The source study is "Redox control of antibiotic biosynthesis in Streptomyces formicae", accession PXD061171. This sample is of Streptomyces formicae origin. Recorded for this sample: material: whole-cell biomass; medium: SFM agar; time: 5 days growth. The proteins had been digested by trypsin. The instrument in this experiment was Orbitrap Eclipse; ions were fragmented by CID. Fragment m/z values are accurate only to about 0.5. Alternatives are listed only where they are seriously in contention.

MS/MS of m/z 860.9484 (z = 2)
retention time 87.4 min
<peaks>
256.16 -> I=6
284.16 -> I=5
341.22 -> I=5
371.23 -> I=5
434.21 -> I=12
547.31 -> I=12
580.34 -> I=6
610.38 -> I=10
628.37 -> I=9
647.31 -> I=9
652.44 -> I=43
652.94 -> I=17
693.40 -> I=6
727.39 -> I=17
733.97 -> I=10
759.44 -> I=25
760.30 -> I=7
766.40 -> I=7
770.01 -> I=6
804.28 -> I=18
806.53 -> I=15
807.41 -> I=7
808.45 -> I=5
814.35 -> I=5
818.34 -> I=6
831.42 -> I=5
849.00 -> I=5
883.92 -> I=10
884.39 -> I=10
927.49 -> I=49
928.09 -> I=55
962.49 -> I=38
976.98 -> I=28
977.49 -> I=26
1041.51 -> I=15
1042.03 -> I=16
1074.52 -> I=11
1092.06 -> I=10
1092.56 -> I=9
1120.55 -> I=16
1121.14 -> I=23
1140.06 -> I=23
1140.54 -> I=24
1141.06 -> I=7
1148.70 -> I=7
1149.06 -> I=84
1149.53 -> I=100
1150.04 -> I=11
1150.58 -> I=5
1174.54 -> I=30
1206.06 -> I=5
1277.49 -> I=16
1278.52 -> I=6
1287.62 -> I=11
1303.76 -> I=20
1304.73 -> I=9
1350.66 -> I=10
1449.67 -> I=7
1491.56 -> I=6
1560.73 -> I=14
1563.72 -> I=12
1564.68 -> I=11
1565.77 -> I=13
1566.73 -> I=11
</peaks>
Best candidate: [TMTpro]-ELPDWEFEVPR (99%)
PTMs: a TMTpro tag on the N-terminus | Chemical formula: C74[13C]7H118N16[15N]2O23 | Calculated mass: 1719.8793 Da | Precursor mass error: +1.7 ppm | Matched intensity: 22% | Protein match: Transcriptional regulator, GntR family domain / Aspartate aminotransferase (KY5_1159c, A0A291Q3V1) | Position in protein: 404-414 | Organism: Streptomyces formicae | Neutral mass: 1719.882 Da | Residues whose order the peaks leave open: P3-D4, W5-E6, F7-E8, P10-R11
Peak assignments: 371.23 [y3]; 434.21 [b1]; 547.31 [b2]; 647.31 [y5]; 759.44 [b4]; 760.30 [b4 13C]; 927.49 [b5-H2O]; 962.49 [y7]; 1074.52 [b6]; 1174.54 [y9]; 1287.62 [y10]; 1350.66 [b8]; 1449.67 [b9]